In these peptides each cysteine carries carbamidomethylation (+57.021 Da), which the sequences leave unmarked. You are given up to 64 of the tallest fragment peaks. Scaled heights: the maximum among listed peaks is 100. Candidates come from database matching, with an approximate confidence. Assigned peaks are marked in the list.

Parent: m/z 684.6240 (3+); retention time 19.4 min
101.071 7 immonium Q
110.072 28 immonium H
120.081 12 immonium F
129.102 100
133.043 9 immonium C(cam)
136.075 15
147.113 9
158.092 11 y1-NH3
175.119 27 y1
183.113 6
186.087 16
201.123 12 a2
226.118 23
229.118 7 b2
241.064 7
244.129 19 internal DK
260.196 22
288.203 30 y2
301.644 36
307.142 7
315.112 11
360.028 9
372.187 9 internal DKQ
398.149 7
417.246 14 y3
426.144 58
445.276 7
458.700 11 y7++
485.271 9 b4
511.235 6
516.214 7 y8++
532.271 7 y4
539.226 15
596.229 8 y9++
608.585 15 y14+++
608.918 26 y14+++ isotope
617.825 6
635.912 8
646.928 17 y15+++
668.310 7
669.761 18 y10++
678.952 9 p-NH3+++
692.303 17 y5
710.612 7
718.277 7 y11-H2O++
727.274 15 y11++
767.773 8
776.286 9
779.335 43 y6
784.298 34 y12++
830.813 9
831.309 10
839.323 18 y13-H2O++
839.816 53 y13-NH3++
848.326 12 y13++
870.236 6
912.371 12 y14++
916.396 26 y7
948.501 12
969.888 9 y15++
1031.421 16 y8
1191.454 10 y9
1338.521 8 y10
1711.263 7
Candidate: IDKQNDFCDHSCDELR
ID confidence: high
Also possible: none in contention
Modifications: only the fixed ones
Theoretical neutral mass: 2050.8473 Da
Precursor error: +1.4 ppm
Matched intensity: 57%
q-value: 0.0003
Protein match: Thrombospondin-2 (thbs2.S, A0A974HHB2)
Residues: 263-278

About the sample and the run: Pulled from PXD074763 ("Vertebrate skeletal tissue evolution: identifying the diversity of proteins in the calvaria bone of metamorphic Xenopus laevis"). Species: Xenopus laevis. Protease used: trypsin. Setup: Q Exactive HF-X, HCD.